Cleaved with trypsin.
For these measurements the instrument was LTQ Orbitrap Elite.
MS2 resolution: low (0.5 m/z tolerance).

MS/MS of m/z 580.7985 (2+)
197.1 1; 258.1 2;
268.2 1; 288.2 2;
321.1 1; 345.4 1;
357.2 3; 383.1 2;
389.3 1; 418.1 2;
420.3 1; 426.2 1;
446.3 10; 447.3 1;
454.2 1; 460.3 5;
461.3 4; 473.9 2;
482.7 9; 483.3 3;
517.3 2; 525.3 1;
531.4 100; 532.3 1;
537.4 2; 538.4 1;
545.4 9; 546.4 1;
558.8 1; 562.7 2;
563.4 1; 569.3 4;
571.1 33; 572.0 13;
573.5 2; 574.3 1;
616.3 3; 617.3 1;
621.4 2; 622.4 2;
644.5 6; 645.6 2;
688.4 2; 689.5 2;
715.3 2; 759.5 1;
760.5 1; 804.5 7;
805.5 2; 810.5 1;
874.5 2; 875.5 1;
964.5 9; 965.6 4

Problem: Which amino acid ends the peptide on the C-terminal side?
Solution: Arginine (R)

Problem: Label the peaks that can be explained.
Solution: {"y4": 446.3, "y5": 545.4, "y6": 644.5, "y7": 804.5, "y8": 964.5, "y8^2": 482.7, "y9^2": 531.4, "b3": 357.2, "b4": 517.3, "b5": 616.3, "b6": 715.3, "y8-H2O^2": 473.9, "y4 isotope": 447.3, "y5 isotope": 546.4, "b5 isotope": 617.3, "y6 isotope": 645.6, "y7 isotope": 805.5, "y8 isotope": 965.6}

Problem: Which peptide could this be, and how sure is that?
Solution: VPC(+57.02)C(+57.02)VVGTLR (very strong)

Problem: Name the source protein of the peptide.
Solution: Uncharacterized protein (Tb11.02.3230, Q385L5), residues 79 to 88.

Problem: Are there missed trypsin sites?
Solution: No.